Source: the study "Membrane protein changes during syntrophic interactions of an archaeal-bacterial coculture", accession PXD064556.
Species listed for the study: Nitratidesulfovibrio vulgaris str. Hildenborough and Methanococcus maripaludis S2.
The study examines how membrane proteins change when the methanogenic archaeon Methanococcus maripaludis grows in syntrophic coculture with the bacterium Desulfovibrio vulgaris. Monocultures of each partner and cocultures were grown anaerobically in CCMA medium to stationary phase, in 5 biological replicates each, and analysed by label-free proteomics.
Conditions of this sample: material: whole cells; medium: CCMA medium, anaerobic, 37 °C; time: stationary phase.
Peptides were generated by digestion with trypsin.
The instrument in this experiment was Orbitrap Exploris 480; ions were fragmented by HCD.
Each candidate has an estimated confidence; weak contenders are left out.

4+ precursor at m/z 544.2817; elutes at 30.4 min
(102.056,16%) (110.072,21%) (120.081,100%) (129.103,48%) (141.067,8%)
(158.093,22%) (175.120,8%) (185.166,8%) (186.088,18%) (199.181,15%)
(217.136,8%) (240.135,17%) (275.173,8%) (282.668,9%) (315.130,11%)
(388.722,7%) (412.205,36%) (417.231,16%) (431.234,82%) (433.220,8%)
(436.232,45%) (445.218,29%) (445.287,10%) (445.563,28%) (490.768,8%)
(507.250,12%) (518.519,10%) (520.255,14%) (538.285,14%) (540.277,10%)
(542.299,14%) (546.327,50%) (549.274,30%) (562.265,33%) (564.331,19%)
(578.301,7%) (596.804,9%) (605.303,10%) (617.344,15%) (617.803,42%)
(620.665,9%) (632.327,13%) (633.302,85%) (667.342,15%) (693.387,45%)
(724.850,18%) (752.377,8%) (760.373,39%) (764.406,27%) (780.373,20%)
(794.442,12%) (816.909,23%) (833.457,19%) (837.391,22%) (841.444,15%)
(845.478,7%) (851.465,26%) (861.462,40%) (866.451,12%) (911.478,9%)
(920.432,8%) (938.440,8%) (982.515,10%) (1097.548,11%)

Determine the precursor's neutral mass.
First m/z − 1.00728, then × 4: 2173.098 Da.

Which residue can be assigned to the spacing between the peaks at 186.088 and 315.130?
Gap of 129.042 observed, consistent with residue mass 129.043 for glutamate (E).

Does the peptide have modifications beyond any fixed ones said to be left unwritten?
Nope.

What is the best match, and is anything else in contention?
NAEKVIADVHDAFAEKFNR
Conf.: 0.99
Alternatives: none close

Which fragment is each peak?
- 102.056: imm E
- 110.072: imm H
- 120.081: imm F
- 158.093: a(2)
- 175.120: y(1)
- 186.088: b(2)
- 282.668: y(4)++
- 315.130: b(3)
- 412.205: y(10)+++
- 436.232: y(3)
- 507.250: y(13)+++
- 540.277: y(9)-H2O++
- 542.299: b(5)
- 549.274: y(9)++
- 564.331: y(4)
- 596.804: b(11)++
- 617.803: y(10)++
- 620.665: y(16)+++
- 632.327: b(12)++
- 667.342: y(11)++
- 724.850: y(12)++
- 760.373: y(13)++
- 764.406: y(6)
- 816.909: y(14)++
- 841.444: b(8)
- 866.451: y(15)++
- 911.478: y(7)
- 982.515: y(8)
- 1097.548: y(9)
Likely interfering peptide: RFEEAFGTFTGLGAK/3 at m/z 544.28, with y(3) 275.173, b(3) 433.220, y(6) 546.327, b(4) 562.265, b(5) 633.302, b(6) 780.373, y(8) 794.442, b(7) 837.391, y(9) 851.465, b(8) 938.440